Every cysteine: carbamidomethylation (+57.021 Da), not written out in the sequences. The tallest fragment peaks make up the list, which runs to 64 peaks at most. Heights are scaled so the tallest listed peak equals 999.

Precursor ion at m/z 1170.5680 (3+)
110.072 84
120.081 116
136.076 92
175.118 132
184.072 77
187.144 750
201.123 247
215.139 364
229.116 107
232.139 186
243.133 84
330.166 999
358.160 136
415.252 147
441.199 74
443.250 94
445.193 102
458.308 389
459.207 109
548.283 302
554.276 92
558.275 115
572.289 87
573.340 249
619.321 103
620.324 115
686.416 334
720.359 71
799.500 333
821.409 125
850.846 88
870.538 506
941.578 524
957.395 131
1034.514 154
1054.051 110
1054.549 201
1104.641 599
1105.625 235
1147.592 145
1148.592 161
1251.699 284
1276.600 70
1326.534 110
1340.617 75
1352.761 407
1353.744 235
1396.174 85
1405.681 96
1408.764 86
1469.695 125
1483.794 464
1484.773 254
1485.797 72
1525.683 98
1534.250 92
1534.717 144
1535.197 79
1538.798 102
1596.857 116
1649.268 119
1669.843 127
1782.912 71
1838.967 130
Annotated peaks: 175.118 [y1 +R] | 232.139 [y2 +G] | 458.308 [y4 +LL] | 573.340 [y5 +D] | 686.416 [y6 +I] | 799.500 [y7 +L] | 870.538 [y8 +A] | 941.578 [y9 +A] | 1104.641 [y10 +Y] | 1251.699 [y11 +F] | 1352.761 [y12 +T] | 1483.794 [y13 +M] | 1596.857 [y14 +I] | 1838.967 [y17 +GNA] | 1054.051 [y19^2+ +HM] | 1469.695 [y26^2+] | 1534.250 [y27^2+ +E] | 215.139 [b2 +TL] | 330.166 [b3 +D] | 443.250 [b4 +I] | 572.289 [b5 +E] | 957.395 [b17^2+] | 1396.174 [y25-H2O^2+] | 1525.683 [y27-NH3^2+] | 554.276 [b5-H2O] | 187.144 [a2] | 415.252 [a4] | 201.123 [internal LD-CO] | 229.116 [internal LD] | 243.133 [internal IE] | 358.160 [internal DIE] | 445.193 [internal DDTI] | 110.072 [imm. H] | 120.081 [imm. F] | 136.076 [imm. Y] | 1054.549 [y19^2+ iso1]
Peptide call: TLDIEEEEDDTIHMGNAIMTFYAALIDLLGR [very high, 99%]
PTMs: none
Elemental formula: C153H241N37O53S2
Precursor error: +2.3 ppm
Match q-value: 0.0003
From protein: Ryanodine receptor 2 (Ryr2, E9Q401)
Species: Mus musculus
Measured neutral mass: 3508.682 Da
Order taken from the database: T1-L2, E6-I12, H13-M14, G15-A17

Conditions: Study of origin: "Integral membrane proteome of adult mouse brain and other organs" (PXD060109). organism=Mus musculus. Experimental condition: genotype: wild type; material: heart; extract: integral membrane fraction (carbonate-extracted); time: adult. Digested with trypsin.